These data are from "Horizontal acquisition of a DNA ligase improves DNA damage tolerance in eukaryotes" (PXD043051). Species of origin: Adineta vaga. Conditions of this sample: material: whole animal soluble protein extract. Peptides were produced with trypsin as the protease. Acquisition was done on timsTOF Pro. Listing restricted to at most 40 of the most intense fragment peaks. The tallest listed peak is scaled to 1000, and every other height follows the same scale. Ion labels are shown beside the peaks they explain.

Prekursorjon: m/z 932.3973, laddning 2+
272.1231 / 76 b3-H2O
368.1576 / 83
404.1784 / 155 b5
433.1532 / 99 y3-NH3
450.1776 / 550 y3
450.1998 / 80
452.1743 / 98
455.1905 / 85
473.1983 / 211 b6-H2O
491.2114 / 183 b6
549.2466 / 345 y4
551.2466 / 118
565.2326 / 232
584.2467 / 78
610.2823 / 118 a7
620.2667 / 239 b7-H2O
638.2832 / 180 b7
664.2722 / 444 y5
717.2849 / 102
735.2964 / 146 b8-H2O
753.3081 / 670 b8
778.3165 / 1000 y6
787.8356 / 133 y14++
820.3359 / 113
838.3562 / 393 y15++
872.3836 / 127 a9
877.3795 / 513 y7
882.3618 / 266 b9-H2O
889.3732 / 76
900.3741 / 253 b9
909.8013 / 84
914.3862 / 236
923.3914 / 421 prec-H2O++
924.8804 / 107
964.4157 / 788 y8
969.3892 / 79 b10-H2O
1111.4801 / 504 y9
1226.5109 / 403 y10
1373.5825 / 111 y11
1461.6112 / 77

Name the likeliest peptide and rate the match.
STTGGSFDFSVNDVC[Carbamidomethyl]DR - 0.99

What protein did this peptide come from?
Groucho/TLE N-terminal Q-rich domain-containing protein (EDS130_LOCUS23993, A0A814UJE0, Adineta ricciae), residues 11 to 27; number of other genes with the same peptide: 1.

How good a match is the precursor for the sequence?
Theoretical m/z 932.3943; mass error +3.2 ppm.

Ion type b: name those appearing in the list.
b5, b6, b7, b8 and b9.

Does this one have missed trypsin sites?
None were missed.